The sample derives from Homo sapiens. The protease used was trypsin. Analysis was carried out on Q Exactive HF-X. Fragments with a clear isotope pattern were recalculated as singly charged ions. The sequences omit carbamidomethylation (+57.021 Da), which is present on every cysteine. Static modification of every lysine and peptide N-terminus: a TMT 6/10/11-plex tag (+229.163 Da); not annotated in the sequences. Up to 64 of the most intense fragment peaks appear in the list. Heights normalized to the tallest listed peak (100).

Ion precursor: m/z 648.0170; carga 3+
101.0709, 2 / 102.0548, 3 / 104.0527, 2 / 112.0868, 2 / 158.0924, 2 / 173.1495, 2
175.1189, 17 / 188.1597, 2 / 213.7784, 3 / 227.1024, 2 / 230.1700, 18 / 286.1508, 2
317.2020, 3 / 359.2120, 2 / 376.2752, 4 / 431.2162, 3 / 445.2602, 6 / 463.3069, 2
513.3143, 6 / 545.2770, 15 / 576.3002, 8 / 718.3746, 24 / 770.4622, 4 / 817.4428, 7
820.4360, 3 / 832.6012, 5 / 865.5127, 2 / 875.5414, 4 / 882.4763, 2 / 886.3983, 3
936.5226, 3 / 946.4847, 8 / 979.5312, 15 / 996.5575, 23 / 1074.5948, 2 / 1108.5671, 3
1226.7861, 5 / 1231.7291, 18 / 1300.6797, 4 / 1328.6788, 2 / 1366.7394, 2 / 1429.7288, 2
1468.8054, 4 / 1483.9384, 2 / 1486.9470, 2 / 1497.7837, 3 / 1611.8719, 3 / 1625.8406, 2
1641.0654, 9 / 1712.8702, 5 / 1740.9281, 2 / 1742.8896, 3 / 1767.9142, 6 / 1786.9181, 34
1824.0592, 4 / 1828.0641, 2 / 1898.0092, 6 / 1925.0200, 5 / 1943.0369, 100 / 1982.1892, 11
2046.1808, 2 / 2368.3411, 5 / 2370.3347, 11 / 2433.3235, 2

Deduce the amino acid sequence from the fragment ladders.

Charge 3+ and m/z 648.0170 put the neutral mass of the precursor at 1941.029 Da.

For the y series, read from the C-terminus and start from water plus a proton (19.018):
y1 175.1189: +156.1011 = R
y? 513.3143: +338.1954 = an unassigned stretch
y? 770.4622: +257.1479 = a gap that fits R + T (order open)
y? 996.5575: +226.0953 = a gap that fits E + P (order open)
y? 1366.7394: +370.1819 = an unassigned stretch
y? 1497.7837: +131.0443 = M
y? 1625.8406: +128.0569 = Q
Taking the last y ion from MH+ leaves 316.20 = S with the terminal +229.16

Reading from the N-terminal end, the b series starts at a proton (1.007):
b1 317.2020: +316.1947 = S with the terminal +229.16
b2 445.2602: +128.0582 = Q
b3 576.3002: +131.0400 = M
b5 718.3746: +142.0744 = a gap consistent with A + A
b6 817.4428: +99.0682 = V
b7 946.4847: +129.0419 = E
b? 1328.6788: +382.1941 = an unassigned stretch
b? 1429.7288: +101.0500 = T
b? 1767.9142: +338.1854 = an unassigned stretch
From the final b ion to the full peptide (MH+, water subtracted): 156.11 = R

From b 1328.6788, y 770.4622 and the neutral mass: 156.10 = R

Sequence with mass gaps: SQM[142.0744]VE[226.0953]RT[338.1854]R.

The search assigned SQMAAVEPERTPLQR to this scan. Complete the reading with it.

142.0744 Da is AA, whose residues add up to 142.074.
226.0953 Da is PE, whose residues add up to 226.095.
338.1854 Da is PLQ, whose residues add up to 338.195.
Peptide mass: 1941.030 Da (calculated).

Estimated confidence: 99%
Labelled peaks: 175.12 = y1+, 513.31 = y4+, 770.46 = y6+, 996.56 = y8+, 1366.74 = y12+, 1497.78 = y13+, 1625.84 = y14+, 317.20 = b1+, 445.26 = b2+, 576.30 = b3+, 718.37 = b5+, 817.44 = b6+, 946.48 = b7+, 1328.68 = b10+, 1429.73 = b11+, 820.44 = b13++, 1767.91 = b14+, 158.09 = y1-NH3+, 286.15 = y2-NH3+, 882.48 = y7-NH3+, 979.53 = y8-NH3+, 1108.57 = y9-NH3+, 1300.68 = a10+, 101.07 = immonium Q, 102.05 = immonium E, 104.05 = immonium M, 112.09 = immonium R-NH3, 230.17 = whole tag